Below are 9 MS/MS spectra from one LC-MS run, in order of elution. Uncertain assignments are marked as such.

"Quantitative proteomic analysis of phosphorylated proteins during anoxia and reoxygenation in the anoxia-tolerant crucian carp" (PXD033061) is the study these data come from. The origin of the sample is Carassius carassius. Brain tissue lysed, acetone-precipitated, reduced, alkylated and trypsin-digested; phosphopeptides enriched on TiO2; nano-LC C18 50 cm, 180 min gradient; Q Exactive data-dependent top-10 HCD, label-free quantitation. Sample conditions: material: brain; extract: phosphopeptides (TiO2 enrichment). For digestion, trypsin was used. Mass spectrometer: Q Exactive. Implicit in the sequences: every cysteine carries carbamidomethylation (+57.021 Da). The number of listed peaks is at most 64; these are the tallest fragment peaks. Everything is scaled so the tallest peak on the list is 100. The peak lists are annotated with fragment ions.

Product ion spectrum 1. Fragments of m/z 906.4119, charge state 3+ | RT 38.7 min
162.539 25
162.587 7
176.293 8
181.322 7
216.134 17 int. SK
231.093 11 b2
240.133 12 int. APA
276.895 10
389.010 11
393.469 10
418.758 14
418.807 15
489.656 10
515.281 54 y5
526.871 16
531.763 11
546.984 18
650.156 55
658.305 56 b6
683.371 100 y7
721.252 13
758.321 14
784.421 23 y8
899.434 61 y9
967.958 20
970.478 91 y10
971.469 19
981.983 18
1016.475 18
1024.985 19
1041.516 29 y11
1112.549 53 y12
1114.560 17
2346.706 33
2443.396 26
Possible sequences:
- TESKPDPPPTSAS[+79.9663]TEAAADTPAPAAEK (prob. 0.35)
- TESKPDPPPTS[+79.9663]ASTEAAADTPAPAAEK (prob. 0.30)
- TESKPDPPPT[+79.9663]SASTEAAADTPAPAAEK (prob. 0.15)
- TESKPDPPPTSAST[+79.9663]EAAADTPAPAAEK (prob. 0.05)
The fragments leave the site open.
Neutral mass: 2716.214 Da

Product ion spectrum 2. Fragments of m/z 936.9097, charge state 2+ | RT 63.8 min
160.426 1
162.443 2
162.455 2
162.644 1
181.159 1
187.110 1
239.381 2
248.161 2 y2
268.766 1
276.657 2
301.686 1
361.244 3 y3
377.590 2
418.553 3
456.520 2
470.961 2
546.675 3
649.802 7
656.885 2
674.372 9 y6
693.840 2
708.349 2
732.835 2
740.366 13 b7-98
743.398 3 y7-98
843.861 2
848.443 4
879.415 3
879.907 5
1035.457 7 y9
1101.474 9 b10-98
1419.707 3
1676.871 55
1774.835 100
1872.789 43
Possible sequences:
- GISEQRS[+79.9663]PPS[+79.9663]PSELTK (prob. 0.65)
- GIS[+79.9663]EQRSPPS[+79.9663]PSELTK (prob. 0.20)
The fragments leave the site open.
Neutral mass: 1871.805 Da

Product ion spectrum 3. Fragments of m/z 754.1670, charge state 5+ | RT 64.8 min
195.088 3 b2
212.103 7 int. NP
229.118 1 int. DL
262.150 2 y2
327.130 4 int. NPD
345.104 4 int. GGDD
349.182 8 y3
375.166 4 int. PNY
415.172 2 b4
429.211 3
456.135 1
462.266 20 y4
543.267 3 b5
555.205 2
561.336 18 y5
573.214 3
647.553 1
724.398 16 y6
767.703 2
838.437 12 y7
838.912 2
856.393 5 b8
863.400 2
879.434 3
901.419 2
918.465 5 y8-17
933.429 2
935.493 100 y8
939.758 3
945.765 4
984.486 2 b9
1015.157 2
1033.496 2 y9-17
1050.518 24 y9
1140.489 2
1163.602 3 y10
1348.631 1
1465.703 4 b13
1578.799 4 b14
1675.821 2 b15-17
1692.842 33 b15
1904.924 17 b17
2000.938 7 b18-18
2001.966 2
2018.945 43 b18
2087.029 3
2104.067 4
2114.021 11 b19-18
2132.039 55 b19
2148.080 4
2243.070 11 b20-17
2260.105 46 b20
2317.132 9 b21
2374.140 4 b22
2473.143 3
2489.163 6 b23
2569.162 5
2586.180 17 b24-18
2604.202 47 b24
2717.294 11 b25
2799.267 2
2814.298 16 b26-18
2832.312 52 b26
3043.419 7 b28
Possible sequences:
- HGGYKPTDKHKTDLNPDNLQGGDDLDPNYVLSSR (prob. 0.99)
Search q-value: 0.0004
Neutral mass: 3765.799 Da

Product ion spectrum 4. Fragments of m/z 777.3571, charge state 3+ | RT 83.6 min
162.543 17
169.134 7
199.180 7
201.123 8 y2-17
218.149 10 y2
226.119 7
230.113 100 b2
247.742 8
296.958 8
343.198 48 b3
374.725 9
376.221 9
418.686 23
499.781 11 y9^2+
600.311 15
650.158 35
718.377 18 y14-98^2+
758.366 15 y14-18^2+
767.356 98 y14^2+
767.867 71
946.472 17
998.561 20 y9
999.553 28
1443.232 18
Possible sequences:
- TQILSSS[+79.9663]PPSSS[+79.9663]PPKLTEDAK (prob. 0.40)
- TQILS[+79.9663]SSPPSSS[+79.9663]PPKLTEDAK (prob. 0.15)
- TQILSSS[+79.9663]PPSS[+79.9663]SPPKLTEDAK (prob. 0.10)
- TQILSSS[+79.9663]PPS[+79.9663]SSPPKLTEDAK (prob. 0.10)
The fragments leave the site open.
Neutral mass: 2329.049 Da

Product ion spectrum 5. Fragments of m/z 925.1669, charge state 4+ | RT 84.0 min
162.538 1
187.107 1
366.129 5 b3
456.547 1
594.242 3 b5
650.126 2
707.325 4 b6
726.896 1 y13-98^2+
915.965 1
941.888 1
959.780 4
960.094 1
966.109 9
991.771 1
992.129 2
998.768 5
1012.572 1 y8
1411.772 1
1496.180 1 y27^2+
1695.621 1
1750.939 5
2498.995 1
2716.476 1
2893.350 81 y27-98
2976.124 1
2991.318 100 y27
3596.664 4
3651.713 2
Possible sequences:
- YSDVEIPPSATGYSYAEDSDSGARS[+79.9663]PLKHSFQR (prob. 0.40)
- YSDVEIPPSATGYSYAEDSDS[+79.9663]GARSPLKHSFQR (prob. 0.15)
The fragments leave the site open.
Neutral mass: 3696.638 Da

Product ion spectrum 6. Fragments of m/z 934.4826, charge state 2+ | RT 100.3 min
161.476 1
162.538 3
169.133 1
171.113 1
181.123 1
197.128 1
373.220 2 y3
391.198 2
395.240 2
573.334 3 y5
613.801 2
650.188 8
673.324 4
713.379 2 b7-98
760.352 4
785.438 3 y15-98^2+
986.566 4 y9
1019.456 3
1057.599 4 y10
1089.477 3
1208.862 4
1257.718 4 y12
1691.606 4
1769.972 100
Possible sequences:
- SIS[+79.9663]KDSLASNVISITPR (prob. 0.65)
- S[+79.9663]ISKDSLASNVISITPR (prob. 0.20)
The fragments leave the site open.
Neutral mass: 1866.951 Da

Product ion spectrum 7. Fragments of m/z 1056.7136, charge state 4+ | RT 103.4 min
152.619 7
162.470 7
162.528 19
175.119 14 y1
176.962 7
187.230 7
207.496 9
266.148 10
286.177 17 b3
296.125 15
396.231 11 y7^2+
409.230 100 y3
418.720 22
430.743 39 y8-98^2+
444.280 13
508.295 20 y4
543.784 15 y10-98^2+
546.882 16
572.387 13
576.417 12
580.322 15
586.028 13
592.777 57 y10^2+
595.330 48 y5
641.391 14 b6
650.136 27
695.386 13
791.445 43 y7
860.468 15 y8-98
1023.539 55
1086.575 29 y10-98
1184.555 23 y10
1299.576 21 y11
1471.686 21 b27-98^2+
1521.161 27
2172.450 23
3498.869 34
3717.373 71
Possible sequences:
- TLAIELLDKANNPDHSTHS[+79.9663]DAEEDDIDPES[+79.9663]PVSVPHR (prob. 0.35)
- TLAIELLDKANNPDHS[+79.9663]THSDAEEDDIDPES[+79.9663]PVSVPHR (prob. 0.35)
- TLAIELLDKANNPDHST[+79.9663]HSDAEEDDIDPES[+79.9663]PVSVPHR (prob. 0.20)
The fragments leave the site open.
Neutral mass: 4222.825 Da

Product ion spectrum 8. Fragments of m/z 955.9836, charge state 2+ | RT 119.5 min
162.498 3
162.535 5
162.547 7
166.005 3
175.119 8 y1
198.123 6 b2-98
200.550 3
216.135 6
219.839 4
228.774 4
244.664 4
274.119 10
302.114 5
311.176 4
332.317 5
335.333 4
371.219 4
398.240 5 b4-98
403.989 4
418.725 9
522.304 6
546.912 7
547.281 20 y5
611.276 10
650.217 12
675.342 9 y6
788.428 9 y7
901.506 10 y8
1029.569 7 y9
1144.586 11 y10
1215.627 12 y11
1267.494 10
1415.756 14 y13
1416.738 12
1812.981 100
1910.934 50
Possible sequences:
- S[+79.9663]KSLSLADQILQGDSLR (prob. 0.60)
- SKS[+79.9663]LSLADQILQGDSLR (prob. 0.35)
The fragments leave the site open.
Neutral mass: 1909.953 Da

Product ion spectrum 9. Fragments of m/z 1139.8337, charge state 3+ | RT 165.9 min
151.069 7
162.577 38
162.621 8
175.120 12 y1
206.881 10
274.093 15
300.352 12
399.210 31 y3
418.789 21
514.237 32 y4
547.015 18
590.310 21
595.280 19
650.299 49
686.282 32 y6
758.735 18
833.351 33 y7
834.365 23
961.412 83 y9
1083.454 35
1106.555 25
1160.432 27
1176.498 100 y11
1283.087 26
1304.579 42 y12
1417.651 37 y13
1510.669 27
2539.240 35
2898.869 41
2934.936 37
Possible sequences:
- GLPSNNS[+79.9663]LDFLDEEFELLQSQGAFGDDSHR (prob. 0.55)
- GLPS[+79.9663]NNSLDFLDEEFELLQSQGAFGDDSHR (prob. 0.35)
The fragments leave the site open.
Neutral mass: 3416.479 Da